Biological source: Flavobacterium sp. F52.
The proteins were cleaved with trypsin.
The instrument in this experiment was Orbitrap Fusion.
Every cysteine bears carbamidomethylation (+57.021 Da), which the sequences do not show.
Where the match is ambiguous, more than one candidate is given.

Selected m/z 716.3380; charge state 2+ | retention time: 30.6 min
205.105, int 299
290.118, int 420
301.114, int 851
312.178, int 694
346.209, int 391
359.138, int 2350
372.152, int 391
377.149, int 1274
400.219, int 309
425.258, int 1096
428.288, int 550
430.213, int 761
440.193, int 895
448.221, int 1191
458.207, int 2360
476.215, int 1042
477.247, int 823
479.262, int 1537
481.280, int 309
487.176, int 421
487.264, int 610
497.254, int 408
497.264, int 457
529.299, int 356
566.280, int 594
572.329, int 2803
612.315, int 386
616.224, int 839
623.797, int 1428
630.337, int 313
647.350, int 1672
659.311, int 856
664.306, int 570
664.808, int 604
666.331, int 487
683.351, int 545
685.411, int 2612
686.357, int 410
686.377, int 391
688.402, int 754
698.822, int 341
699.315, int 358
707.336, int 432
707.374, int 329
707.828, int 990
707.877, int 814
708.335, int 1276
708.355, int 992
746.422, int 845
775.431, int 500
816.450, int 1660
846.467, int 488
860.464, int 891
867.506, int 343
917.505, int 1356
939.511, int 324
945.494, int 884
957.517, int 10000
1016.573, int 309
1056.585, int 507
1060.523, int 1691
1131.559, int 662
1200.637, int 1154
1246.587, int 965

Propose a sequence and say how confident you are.
NADADEMLFIHR [0.99]

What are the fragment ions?
b3 at 301.114, y2 at 312.178, b4 at 372.152, y6-NH3 2+ at 400.219, y3 at 425.258, b5 at 487.176, y9 2+ at 566.280, y4 at 572.329, b6 at 616.224, y10 2+ at 623.797, y11 2+ at 659.311, y5 at 685.411, precursor-H2O 2+ at 707.336, precursor-NH3 2+ at 707.828, precursor-NH3 2+ 13C at 708.335, y6 at 816.450, y7 at 945.494, y8 at 1060.523, y9 at 1131.559, y10 at 1246.587
Probably mixed in: TMGSVPNVGLMAQK, charge 2, m/z 716.87; its peaks: b3 at 290.118, y3 at 346.209, b4 at 377.149, b5 at 476.215, y4 at 477.247, y6 at 647.350, y7 at 746.422, y8 at 860.464, y9 at 957.517, y10 at 1056.585, y12 at 1200.637